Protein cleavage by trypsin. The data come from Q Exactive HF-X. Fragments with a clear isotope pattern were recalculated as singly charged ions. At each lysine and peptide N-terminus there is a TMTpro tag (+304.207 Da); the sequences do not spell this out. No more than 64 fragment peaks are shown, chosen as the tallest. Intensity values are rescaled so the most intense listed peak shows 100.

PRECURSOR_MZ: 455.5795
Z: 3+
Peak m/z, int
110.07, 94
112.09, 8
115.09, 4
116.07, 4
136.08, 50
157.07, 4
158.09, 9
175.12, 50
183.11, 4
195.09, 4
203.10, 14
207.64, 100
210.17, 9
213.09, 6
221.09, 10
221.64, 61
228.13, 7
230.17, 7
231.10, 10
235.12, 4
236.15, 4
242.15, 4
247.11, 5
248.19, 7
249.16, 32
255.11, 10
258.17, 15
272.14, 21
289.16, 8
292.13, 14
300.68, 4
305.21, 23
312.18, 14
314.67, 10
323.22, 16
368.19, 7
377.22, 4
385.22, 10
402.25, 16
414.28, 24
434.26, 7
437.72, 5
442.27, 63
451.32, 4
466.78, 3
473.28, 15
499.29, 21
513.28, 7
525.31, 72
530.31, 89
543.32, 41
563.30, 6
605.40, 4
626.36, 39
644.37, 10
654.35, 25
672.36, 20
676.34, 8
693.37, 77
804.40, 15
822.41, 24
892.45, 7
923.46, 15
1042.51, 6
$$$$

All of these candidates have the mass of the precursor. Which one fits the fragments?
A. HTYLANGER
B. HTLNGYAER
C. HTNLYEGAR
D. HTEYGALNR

D - HTEYGALNR.

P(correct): 99%
Fragment annotation: 175.12 y1; 289.16 y2; 402.25 y3; 473.28 y4; 530.31 y5; 693.37 y6; 822.41 y7; 923.46 y8; 442.27 b1; 221.64 b1^2; 543.32 b2; 672.36 b3; 892.45 b5; 158.09 y1-NH3; 272.14 y2-NH3; 385.22 y3-NH3; 513.28 y5-NH3; 676.34 y6-NH3; 804.40 y7-H2O; 525.31 b2-H2O; 654.35 b3-H2O; 437.72 b5-H2O^2; 414.28 a1; 644.37 a3; 203.10 TE-CO internal; 213.09 TE-H2O internal; 221.09 YG internal; 228.13 LN internal; 231.10 TE internal; 242.15 GAL internal; 292.13 YGA internal; 110.07 H immonium; 112.09 R-NH3 immonium; 136.08 Y immonium; 305.21 intact tag